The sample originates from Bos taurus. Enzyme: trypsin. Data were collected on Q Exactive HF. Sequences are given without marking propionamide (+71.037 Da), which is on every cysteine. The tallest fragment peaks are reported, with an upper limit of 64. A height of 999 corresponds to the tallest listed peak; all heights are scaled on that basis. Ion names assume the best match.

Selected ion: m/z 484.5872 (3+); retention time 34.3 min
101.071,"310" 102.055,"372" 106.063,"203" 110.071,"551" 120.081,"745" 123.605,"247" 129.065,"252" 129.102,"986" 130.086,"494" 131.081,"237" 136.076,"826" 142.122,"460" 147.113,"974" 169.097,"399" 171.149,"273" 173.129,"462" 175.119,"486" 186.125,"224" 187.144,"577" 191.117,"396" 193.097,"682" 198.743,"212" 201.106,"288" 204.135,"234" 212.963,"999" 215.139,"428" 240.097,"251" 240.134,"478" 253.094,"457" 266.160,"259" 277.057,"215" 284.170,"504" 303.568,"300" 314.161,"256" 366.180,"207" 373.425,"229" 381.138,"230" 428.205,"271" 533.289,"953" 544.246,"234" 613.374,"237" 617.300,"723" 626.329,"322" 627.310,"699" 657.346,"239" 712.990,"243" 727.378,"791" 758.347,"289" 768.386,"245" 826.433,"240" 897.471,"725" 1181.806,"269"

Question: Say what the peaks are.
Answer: 147.113 = y1 +K | 284.170 = y2 +H | 626.329 = y5 +NDI | 727.378 = y6 +T | 897.471 = y8 +AV | 533.289 = y10++ +PA | 215.139 = b2 +LT | 826.433 = b9 | 129.102 = y1-H2O | 130.086 = y1-NH3 | 266.160 = y2-H2O | 187.144 = a2 | 240.134 = int PAA | 366.180 = int DIH | 110.071 = immonium H

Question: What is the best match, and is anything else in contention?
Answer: LTGDPAAVTNDIHK (prob. 99%)

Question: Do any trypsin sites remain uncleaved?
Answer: None present.

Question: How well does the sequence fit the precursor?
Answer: With a calculated m/z of 484.5878, the error comes to -1.3 ppm.

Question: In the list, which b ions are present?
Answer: b2 and b9.

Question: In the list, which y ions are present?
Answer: y1, y2, y5, y6, y8 and y10.